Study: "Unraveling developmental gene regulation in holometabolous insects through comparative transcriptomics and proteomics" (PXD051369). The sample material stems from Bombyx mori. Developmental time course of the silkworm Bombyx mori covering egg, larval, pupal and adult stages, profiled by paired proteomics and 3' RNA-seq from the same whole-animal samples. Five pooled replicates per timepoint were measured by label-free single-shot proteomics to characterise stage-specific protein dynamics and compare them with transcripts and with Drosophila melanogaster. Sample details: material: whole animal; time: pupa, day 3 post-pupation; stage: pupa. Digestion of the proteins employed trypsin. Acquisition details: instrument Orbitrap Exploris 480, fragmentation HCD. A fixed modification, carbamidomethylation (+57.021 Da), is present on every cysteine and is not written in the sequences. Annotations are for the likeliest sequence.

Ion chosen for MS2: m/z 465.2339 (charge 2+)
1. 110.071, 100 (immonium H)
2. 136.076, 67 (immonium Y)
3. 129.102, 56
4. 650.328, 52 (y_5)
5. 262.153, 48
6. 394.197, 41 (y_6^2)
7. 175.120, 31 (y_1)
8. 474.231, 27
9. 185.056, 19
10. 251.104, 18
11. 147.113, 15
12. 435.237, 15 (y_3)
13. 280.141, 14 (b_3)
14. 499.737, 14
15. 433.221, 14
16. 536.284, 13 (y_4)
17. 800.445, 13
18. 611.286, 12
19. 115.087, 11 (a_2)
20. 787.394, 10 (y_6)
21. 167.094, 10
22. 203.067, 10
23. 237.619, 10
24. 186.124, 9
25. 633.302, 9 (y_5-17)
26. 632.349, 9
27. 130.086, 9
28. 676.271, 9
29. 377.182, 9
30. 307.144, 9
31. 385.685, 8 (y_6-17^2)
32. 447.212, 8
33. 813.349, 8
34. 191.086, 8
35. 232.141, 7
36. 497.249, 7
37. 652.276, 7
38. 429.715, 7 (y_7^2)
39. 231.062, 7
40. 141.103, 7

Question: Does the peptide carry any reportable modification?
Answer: The answer is no.

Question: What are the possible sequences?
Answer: AAHNTPYR, very strong, 99%

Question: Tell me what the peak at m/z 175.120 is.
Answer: Ion: y_1. m/z: 175.120. Corresponds to the last residue (R), charge 1+.

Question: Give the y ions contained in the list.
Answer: y1, y3, y4, y5, y6 and y7.

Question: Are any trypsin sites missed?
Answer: Count: 0.